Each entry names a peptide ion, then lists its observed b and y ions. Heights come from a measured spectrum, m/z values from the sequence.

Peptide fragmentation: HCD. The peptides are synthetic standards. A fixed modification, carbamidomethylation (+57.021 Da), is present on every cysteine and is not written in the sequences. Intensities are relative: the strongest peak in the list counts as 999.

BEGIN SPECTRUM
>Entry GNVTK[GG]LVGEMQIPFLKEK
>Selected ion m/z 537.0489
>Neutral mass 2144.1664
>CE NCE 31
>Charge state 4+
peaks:
147.1128 → 80 y1
172.0717 → 320 b2
271.1401 → 100 b3
276.1554 → 40 y2
364.2085 → 20 b6 2+
372.1878 → 50 b4
381.2314 → 240 y6 2+
404.2504 → 70 y3
437.7735 → 30 y7 2+
517.3344 → 50 y4
567.3230 → 170 y9 2+
592.0026 → 30 y14 3+
614.3256 → 90 b5
625.6851 → 70 y15 3+
631.8443 → 40 y10 2+
658.7079 → 40 y16 3+
660.3550 → 719 y11 2+
664.4028 → 60 y5
709.8892 → 240 y12 2+
727.4097 → 250 b6
761.4556 → 999 y6
766.4313 → 80 y13 2+
826.4781 → 30 b7
874.5397 → 160 y7
1002.5983 → 70 y8
1133.6387 → 20 y9
END SPECTRUM

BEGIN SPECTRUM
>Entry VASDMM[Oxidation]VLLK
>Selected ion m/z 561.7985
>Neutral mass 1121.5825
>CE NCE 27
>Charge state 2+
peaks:
147.1128 → 140 y1
171.1128 → 539 b2
258.1448 → 60 b3
260.1969 → 90 y2
373.1718 → 30 b4
373.2809 → 70 y3
375.7162 → 10 y6 2+
472.3493 → 50 y4
476.7457 → 90 y8 2+
512.2643 → 60 y9 2+
619.3848 → 60 y5
750.4252 → 150 y6
863.4001 → 20 b8
865.4521 → 150 y7
952.4842 → 999 y8
976.4842 → 20 b9
1023.5213 → 310 y9
END SPECTRUM

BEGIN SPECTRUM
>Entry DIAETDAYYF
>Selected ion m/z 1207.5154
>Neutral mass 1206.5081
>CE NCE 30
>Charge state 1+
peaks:
229.1183 → 911 b2
300.1554 → 999 b3
329.1496 → 560 y2
429.1980 → 768 b4
530.2457 → 340 b5
645.2726 → 450 b6
716.3098 → 582 b7
END SPECTRUM

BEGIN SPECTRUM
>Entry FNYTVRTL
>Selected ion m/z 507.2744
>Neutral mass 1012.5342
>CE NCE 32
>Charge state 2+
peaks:
132.1019 → 70 y1
233.1496 → 40 y2
262.1186 → 430 b2
389.2507 → 160 y3
425.1819 → 10 b3
488.3191 → 400 y4
589.3668 → 669 y5
752.4301 → 999 y6
781.3992 → 70 b6
866.4730 → 370 y7
882.4468 → 30 b7
END SPECTRUM

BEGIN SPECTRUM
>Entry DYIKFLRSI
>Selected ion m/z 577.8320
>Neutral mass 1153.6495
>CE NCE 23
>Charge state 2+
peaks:
132.1019 → 20 y1
219.1339 → 40 y2
279.0975 → 649 b2
375.2350 → 110 y3
382.2449 → 290 y6 2+
392.1816 → 330 b3
438.7869 → 460 y7 2+
468.7687 → 190 b7 2+
488.3191 → 260 y4
512.2847 → 130 b8 2+
520.3186 → 539 y8 2+
635.3875 → 999 y5
667.3450 → 120 b5
763.4825 → 899 y6
780.4291 → 60 b6
876.5665 → 200 y7
936.5302 → 20 b7
END SPECTRUM

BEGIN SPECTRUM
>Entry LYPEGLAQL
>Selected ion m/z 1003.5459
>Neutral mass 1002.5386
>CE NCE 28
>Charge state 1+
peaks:
260.1605 → 40 y2
277.1547 → 30 b2
331.1976 → 30 y3
501.3031 → 40 y5
560.2715 → 60 b5
673.3555 → 170 b6
727.3985 → 999 y7
744.3926 → 140 b7
872.4512 → 90 b8
890.4618 → 50 y8
END SPECTRUM